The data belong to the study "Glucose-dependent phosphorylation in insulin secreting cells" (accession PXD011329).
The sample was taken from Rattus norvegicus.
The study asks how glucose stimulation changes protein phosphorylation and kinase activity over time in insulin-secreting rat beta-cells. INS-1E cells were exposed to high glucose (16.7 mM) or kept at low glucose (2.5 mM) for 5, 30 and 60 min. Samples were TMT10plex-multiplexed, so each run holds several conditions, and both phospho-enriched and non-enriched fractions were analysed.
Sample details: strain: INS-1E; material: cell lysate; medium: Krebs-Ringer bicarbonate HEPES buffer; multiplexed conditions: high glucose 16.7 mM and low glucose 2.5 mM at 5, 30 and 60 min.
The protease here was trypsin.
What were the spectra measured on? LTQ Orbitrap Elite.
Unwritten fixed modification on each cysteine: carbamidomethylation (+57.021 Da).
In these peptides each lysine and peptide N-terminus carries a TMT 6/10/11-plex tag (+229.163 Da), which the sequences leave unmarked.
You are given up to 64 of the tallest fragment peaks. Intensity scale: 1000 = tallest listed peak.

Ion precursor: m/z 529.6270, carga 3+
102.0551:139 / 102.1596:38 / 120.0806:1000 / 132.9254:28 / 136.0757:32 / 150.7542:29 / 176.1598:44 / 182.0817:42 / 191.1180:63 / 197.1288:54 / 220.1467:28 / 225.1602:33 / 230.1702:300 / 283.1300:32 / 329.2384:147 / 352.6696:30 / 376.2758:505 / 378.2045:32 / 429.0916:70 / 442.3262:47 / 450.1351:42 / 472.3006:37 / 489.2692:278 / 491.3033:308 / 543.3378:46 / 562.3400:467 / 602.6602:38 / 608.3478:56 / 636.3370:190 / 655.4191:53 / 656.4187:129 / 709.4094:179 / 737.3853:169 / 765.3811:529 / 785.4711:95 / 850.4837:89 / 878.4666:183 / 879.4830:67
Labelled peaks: y1+ +K = 376.2758 | y2+ +D = 491.3033 | y3+ +A = 562.3400 | y4+ +F = 709.4094 | b1+ +V = 329.2384 | b2+ +C = 489.2692 | b3+ +F = 636.3370 | b4+ +E = 765.3811 | b5+ +L = 878.4666 | a3+ = 608.3478 | a4+ = 737.3853 | imm(E) = 102.0551 | imm(F) = 120.0806 | whole tag = 230.1702
Potential peptides:
* VCFELFADK (prob. 0.99)
Elemental formula: C68[13C]8H117N13[15N]2O19S; Precursor error: +0.7 ppm; Matched intensity: 79%; Residues the ladder does not order: none